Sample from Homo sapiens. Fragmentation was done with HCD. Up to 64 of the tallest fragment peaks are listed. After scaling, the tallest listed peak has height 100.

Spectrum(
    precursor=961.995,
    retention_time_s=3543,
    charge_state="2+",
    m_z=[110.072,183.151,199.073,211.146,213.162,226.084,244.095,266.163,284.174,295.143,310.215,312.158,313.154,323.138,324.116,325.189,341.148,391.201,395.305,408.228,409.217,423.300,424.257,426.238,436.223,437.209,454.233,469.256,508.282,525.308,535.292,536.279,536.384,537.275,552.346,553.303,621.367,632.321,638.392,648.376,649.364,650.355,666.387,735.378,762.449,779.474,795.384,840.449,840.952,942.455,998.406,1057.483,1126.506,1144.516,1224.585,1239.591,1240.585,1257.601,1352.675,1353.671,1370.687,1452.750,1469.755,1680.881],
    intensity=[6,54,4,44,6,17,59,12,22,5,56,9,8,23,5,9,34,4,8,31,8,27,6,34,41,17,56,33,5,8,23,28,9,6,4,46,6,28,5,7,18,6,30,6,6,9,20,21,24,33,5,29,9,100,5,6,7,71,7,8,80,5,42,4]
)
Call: ENPIVLLSDFYYGQHK, probability 85%
Explained intensity: 91% | Backbone bonds with an ion: 12 of 15 | Residues the ladder does not order: E1-N2, G13-Q14, H15-K16
Fragment matches: y9 1144.516, y11 1370.687, y10 1257.601, b2 244.095, int PIV 310.215, b4 454.233, int PI-CO 183.151, b5 553.303, int PI 211.146, y12 1469.755, b4-H2O 436.223, a4 426.238, b3 341.148, y4 469.256, y7 942.455, b6 666.387, y8 1057.483, y5 632.321, b5-NH3 536.279, int PIVL 423.300, y14^2 isotope 840.952, b3-H2O 323.138, b5-H2O 535.292, y2 284.174, y14^2 840.449, y6 795.384, b6-NH3 649.364, b4-NH3 437.209, b2-H2O 226.084, y2-H2O 266.163, y9-H2O 1126.506, b7 779.474, int NPI 325.189, int PIVLL 536.384, a5 525.308, a3 313.154, y11-NH3 1353.671, b6-H2O 648.376, y11-H2O 1352.675, y10-NH3 1240.585, immonium H 110.072, y10-H2O 1239.591, y12^2 735.378, int IV 213.162, int NPIV 424.257, b7-NH3 762.449, a6 638.392